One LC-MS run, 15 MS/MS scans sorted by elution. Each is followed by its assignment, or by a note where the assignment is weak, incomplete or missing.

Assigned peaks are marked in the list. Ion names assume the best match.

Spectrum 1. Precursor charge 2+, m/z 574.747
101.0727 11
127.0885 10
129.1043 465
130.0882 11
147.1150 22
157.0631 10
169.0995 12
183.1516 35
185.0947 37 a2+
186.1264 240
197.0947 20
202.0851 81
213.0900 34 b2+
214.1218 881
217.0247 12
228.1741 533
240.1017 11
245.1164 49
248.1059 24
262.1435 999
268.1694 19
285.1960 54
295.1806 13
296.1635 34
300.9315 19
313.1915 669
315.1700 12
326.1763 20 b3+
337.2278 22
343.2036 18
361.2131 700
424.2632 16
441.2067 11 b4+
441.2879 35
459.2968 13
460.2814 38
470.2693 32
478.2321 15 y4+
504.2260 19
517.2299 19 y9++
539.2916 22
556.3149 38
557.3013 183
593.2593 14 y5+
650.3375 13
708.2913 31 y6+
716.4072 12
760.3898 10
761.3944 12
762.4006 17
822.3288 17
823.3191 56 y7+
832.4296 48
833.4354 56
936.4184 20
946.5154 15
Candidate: DPLDN(+0.98)DESSR [moderate]
Neutral mass: 1147.479 Da

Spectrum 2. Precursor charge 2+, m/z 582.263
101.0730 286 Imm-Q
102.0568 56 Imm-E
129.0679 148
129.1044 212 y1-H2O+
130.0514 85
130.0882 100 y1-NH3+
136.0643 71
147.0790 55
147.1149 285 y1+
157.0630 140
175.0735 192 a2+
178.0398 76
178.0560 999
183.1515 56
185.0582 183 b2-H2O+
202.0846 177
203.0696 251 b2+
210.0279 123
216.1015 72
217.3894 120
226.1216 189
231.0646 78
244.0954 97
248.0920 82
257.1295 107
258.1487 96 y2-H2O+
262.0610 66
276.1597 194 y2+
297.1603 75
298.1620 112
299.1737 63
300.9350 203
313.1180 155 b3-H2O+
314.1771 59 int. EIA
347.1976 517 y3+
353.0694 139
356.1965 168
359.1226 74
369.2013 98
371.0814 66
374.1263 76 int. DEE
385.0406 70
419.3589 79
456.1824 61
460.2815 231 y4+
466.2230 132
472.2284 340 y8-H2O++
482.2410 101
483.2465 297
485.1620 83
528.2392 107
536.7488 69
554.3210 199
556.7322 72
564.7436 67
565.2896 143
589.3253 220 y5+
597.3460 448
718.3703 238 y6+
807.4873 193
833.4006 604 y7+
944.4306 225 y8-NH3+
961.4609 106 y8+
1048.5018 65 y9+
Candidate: N(+0.98)SQDEEIAEK [very strong]
Matched intensity: 44%; Bonds covered: 9 of 9; Protein match: Peptide deformylase (defB, A0A1D2K9P2); Protein positions: 43-52; Species: Brochothrix thermosphacta; Neutral mass: 1162.511 Da

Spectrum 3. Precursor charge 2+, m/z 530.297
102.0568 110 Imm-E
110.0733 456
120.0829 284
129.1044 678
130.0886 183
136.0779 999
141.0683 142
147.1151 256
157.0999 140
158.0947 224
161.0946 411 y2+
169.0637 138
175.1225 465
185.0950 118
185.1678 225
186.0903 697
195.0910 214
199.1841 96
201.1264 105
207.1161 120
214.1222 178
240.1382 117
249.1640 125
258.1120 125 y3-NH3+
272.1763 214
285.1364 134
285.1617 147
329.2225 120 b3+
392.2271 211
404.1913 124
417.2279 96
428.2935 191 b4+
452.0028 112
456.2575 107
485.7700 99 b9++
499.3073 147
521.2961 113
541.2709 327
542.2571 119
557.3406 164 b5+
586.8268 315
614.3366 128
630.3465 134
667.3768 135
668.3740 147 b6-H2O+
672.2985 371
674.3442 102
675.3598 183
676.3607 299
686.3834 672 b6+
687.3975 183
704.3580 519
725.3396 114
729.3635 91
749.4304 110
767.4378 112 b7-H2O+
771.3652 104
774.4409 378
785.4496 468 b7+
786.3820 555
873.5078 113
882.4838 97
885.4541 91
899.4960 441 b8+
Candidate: KVTVEEVNAA [very strong]
Matched intensity: 21%; Bonds covered: 7 of 9; Neutral mass: 1058.579 Da

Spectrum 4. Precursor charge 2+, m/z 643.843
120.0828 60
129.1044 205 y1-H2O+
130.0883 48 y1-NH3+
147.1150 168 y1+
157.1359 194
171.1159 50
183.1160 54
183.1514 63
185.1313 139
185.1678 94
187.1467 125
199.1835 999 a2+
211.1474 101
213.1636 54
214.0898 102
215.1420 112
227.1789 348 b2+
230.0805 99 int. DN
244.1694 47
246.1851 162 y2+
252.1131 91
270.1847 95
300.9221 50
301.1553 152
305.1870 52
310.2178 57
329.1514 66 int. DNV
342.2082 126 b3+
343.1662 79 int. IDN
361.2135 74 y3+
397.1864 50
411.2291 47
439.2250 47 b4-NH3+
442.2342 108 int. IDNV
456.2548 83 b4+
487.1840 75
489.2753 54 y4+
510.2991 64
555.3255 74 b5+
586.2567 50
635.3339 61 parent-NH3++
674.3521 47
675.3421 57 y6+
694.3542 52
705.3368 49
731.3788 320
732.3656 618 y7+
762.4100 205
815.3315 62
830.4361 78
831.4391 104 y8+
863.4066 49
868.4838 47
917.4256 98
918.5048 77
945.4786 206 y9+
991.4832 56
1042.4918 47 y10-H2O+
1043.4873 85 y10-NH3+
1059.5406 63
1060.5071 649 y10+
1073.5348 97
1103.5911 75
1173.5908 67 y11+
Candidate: IIDNVGGEQN(+0.98)VK [very strong]
Matched intensity: 58%; Bonds covered: 10 of 11; Neutral mass: 1285.671 Da

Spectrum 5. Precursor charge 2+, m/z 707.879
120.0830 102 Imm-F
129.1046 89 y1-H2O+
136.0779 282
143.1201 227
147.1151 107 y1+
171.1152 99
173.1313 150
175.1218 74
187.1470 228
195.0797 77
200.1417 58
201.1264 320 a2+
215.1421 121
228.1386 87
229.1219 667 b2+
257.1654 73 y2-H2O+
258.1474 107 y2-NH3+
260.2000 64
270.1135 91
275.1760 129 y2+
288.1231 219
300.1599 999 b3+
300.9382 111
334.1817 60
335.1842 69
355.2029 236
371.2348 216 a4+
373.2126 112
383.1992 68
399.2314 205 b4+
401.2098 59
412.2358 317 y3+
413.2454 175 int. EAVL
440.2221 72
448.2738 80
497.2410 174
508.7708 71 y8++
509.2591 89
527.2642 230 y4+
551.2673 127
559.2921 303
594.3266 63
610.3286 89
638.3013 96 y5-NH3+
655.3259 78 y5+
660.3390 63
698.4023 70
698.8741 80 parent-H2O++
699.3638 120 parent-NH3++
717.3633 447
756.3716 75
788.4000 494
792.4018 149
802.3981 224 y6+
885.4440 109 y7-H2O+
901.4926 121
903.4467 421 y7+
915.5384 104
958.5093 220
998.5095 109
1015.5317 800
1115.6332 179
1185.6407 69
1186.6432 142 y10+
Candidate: VEAVLTFQN(+0.98)HQK [very strong]
Matched intensity: 44%; Bonds covered: 10 of 11; Protein match: DNA-binding response regulator (BTBSAS_60094, A0A1D2KG87); Protein positions: 194-205; Species: Brochothrix thermosphacta; Neutral mass: 1413.743 Da

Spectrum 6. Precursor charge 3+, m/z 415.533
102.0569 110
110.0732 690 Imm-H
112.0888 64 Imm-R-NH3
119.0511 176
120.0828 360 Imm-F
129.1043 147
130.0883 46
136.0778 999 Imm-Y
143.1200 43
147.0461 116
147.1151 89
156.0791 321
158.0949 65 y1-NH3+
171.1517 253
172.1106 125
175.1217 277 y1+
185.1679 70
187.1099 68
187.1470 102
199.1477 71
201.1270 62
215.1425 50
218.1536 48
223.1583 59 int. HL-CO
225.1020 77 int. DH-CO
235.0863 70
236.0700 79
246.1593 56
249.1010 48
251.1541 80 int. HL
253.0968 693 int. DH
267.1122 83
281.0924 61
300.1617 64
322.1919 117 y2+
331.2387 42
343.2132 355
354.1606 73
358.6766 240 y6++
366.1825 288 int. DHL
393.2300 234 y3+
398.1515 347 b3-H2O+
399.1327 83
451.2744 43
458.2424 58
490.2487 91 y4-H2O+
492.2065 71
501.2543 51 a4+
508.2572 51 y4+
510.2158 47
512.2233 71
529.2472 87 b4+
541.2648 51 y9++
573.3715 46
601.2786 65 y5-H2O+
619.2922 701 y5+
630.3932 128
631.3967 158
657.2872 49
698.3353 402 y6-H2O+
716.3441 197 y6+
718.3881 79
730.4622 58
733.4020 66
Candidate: YDHLPE(-18.01)DAFR [weak]; YDHLPED(-18.01)AFR [weak]
Protein match: ATP synthase subunit beta (atpD, A0A2X0QPK8); Protein positions: 448-457; Species: Brochothrix thermosphacta; Neutral mass: 1243.577 Da

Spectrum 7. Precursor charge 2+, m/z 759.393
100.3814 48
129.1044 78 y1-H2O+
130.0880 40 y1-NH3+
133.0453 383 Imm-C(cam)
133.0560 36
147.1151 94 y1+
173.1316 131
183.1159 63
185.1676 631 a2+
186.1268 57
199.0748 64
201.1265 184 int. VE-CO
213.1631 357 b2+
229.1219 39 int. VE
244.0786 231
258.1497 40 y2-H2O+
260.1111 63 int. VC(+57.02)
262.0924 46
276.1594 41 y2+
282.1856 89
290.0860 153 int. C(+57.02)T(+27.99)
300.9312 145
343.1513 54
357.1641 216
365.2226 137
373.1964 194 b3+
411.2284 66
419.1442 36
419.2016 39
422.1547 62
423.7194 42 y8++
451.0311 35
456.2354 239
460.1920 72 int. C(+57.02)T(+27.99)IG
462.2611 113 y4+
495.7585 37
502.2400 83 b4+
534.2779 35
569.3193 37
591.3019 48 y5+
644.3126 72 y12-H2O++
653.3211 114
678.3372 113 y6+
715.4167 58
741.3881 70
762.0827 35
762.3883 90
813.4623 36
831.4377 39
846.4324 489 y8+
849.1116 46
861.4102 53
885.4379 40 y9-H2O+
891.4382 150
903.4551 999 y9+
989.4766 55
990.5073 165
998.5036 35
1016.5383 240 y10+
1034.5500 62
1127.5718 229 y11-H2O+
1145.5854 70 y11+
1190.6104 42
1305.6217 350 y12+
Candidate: IVC(+57.02)T(+27.99)IGPASESVEK [strong]
Matched intensity: 64%; Bonds covered: 10 of 13; Protein match: Pyruvate kinase (pyk, A0A1D2LXA8); Protein positions: 6-19; Species: Brochothrix thermosphacta; Neutral mass: 1516.771 Da

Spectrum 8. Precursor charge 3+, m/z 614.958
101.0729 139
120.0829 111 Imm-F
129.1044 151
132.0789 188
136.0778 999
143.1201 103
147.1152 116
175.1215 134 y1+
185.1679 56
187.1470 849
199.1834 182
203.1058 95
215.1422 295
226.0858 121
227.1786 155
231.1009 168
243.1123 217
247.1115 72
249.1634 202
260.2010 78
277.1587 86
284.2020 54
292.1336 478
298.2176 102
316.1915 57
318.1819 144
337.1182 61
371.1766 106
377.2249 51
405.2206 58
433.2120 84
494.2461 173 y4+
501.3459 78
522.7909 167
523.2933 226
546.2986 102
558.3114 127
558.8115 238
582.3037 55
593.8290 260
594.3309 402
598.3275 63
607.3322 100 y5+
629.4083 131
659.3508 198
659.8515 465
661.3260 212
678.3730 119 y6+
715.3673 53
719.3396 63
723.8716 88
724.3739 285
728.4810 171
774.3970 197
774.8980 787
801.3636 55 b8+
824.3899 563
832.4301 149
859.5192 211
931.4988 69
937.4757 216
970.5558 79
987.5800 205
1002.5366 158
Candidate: SAGHSVDFSEM(+15.99)ALTMSR at M+1 [moderate]
Neutral mass: 1841.852 Da (M+1 peak)

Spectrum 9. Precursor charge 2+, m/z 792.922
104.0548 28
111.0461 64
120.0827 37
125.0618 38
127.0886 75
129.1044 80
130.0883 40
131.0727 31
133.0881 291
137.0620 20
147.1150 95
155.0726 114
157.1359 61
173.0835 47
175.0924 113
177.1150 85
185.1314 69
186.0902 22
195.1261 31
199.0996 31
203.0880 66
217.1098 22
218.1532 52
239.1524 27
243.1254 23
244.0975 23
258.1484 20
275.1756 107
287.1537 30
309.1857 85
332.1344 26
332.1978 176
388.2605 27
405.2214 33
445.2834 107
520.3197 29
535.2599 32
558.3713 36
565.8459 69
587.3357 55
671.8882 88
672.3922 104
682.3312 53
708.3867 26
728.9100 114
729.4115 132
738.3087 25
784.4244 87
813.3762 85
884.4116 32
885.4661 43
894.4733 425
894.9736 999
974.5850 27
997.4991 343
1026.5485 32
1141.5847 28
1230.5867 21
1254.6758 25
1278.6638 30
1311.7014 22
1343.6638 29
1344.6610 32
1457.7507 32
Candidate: not identified
Neutral mass: 1583.829 Da

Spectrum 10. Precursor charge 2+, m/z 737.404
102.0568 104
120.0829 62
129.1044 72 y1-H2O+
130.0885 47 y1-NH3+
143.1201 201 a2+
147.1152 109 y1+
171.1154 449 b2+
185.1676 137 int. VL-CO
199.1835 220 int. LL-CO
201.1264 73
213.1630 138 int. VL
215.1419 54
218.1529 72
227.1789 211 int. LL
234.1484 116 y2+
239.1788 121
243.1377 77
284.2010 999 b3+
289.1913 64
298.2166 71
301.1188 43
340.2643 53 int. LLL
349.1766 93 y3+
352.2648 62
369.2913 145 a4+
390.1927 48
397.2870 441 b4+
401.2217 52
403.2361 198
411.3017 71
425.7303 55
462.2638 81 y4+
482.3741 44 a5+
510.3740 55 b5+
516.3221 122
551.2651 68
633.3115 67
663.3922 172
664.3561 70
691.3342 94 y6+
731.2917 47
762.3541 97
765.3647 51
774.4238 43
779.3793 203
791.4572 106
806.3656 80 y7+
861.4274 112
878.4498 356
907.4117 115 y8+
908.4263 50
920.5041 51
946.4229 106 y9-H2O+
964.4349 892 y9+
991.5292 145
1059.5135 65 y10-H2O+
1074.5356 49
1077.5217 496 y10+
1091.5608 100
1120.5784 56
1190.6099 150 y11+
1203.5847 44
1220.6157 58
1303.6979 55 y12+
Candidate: AVLLLGTDNDLDSK [very strong]
Matched intensity: 63%; Bonds covered: 11 of 13; Neutral mass: 1472.793 Da

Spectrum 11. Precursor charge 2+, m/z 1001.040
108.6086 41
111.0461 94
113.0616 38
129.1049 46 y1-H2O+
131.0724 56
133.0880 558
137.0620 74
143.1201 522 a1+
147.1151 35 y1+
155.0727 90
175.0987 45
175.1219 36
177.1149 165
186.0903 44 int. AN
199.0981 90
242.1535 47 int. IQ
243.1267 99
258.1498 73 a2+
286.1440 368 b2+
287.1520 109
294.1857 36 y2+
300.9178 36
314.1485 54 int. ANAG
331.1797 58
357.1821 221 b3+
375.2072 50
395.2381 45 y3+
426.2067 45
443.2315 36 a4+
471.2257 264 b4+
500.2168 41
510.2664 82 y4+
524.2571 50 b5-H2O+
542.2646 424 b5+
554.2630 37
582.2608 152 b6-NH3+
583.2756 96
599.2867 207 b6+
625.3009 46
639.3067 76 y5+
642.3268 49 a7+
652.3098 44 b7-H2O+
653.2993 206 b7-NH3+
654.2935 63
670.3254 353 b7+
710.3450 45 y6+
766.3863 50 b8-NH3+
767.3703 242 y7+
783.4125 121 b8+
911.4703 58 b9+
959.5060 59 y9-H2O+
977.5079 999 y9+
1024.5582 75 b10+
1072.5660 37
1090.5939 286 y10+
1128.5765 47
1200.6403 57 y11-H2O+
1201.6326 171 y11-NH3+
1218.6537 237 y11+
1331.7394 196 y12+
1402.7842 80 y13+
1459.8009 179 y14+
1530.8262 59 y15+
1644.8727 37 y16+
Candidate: (+57.02)-LDANAGAIQLPIGAEDTFK [moderate]
Neutral mass: 2000.065 Da

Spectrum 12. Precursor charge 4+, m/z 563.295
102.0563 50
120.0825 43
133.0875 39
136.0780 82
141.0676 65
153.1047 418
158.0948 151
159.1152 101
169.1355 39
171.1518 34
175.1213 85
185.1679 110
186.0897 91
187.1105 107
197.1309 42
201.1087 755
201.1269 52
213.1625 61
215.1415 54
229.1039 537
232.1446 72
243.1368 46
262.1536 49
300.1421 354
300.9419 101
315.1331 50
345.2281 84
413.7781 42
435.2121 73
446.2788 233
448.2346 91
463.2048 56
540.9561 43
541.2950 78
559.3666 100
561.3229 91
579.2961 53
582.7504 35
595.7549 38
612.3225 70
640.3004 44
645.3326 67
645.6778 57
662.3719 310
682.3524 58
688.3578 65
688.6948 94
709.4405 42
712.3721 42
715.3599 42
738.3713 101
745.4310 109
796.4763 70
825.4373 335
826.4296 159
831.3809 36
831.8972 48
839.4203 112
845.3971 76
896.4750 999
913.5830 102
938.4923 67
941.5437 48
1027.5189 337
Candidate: none found
Neutral mass: 2249.151 Da

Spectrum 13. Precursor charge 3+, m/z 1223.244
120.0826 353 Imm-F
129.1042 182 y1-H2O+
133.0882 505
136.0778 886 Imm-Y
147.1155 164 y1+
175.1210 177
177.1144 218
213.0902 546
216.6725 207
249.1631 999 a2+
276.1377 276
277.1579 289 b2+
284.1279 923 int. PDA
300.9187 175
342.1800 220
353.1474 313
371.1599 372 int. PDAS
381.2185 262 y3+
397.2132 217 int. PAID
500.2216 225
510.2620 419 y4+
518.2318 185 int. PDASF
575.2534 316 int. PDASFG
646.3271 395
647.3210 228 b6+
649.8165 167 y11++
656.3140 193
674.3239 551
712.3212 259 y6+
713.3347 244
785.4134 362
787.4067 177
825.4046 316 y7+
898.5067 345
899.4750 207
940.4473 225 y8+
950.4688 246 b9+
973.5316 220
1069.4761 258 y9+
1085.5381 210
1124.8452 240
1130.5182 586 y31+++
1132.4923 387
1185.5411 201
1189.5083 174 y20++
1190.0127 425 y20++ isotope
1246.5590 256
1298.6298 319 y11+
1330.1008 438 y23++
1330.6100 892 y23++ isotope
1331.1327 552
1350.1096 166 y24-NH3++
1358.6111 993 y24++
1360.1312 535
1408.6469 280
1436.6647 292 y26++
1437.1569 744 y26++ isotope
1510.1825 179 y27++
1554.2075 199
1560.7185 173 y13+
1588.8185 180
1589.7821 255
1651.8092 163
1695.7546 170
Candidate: LYPDASFGVGPAIDGGFYYDFDTKEDISDESFK at M+2 [strong]
Matched intensity: 58%; Bonds covered: 15 of 32; Protein match: Threonine--tRNA ligase (thrS, A0A2X0S0J4); Protein positions: 85-117; Species: Brochothrix thermosphacta; Neutral mass: 3666.710 Da (M+2 peak)

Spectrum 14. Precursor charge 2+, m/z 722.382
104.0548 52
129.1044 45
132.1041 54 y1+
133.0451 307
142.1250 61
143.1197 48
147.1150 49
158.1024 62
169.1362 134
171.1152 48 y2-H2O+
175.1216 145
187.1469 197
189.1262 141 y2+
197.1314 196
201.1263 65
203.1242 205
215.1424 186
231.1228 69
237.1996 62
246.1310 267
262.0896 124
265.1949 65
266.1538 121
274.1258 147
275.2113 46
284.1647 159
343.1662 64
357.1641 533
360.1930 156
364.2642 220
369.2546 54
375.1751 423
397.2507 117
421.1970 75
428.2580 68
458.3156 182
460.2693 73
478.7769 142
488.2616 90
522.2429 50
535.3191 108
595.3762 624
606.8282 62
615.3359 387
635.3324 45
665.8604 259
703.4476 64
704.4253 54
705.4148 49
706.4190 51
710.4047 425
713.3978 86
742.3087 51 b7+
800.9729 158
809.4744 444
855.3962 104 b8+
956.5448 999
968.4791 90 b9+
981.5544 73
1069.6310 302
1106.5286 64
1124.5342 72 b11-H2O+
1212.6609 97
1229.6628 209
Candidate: SSVDSHELLSSLGL [strong]
Matched intensity: 6%; Bonds covered: 5 of 13; Protein match: ABC transporter ATP-binding protein (BTBSAS_10224, A0A1D2KCC4); Protein positions: 118-131; Species: Brochothrix thermosphacta; Neutral mass: 1442.749 Da

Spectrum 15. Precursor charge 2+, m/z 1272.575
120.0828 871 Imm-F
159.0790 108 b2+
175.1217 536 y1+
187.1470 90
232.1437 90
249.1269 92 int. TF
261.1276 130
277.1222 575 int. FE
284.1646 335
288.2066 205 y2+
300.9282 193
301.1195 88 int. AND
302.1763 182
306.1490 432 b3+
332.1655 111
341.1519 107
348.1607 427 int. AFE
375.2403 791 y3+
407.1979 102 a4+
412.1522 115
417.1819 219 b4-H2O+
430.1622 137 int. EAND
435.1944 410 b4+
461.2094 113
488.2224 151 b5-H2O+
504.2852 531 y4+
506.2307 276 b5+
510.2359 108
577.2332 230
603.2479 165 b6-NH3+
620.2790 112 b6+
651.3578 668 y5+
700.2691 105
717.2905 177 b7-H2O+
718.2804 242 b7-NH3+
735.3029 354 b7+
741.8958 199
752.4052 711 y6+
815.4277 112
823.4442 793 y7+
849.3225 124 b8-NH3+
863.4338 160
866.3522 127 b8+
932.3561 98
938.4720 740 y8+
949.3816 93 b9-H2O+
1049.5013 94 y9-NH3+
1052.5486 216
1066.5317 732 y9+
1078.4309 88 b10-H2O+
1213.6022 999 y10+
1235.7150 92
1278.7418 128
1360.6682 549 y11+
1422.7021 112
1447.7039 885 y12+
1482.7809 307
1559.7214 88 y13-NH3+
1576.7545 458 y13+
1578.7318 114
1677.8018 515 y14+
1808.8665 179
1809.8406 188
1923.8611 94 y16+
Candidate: SAFEANDMTESFFQDATFESIR at M+1 [very strong]
Matched intensity: 79%; Bonds covered: 20 of 21; Neutral mass: 2543.135 Da (M+1 peak)

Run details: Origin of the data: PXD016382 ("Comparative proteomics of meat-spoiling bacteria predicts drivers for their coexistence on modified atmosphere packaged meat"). Sample conditions: material: bacterial cells; medium: meat simulation medium; time: exponential growth phase. Digestion: trypsin. Acquisition: HCD on Q Exactive HF-X.